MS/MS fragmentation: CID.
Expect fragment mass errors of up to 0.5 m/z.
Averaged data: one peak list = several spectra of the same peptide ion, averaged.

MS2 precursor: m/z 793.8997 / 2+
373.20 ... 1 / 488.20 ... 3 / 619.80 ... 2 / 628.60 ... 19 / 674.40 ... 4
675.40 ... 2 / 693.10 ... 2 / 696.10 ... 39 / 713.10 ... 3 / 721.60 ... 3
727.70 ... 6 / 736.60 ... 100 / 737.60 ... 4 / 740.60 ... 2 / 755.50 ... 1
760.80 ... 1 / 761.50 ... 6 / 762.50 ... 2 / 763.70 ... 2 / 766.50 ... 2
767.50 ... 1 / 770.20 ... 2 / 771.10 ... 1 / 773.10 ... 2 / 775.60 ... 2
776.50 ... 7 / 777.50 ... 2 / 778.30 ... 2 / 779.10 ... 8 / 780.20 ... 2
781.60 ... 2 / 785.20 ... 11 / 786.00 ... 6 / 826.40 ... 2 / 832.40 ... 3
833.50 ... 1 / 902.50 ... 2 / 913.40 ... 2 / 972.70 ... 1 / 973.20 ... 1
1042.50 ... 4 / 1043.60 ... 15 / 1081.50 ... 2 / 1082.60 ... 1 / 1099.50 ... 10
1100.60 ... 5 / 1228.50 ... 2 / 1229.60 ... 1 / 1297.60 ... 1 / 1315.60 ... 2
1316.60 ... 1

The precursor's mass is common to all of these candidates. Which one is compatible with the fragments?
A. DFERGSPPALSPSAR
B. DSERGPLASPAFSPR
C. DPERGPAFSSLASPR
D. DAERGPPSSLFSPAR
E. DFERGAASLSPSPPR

B = DSERGPLASPAFSPR. b and y ions that find a matching peak: 1 for A, 15 for B, 3 for C, 2 for D and 2 for E.

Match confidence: 99%
Explained peaks:
y6: 674.40
y7 +S: 761.50
y8 +A: 832.40
y10 +PL: 1042.50
y11 +G: 1099.50
y12^2+ +R: 628.60
y14^2+ +SE: 736.60
b8: 826.40
b9 +S: 913.40
b13: 1315.60
precursor-H2O^2+: 785.20
y6 isotope: 675.40
y7 isotope: 762.50
y8 isotope: 833.50
y11 isotope: 1100.60
b13 isotope: 1316.60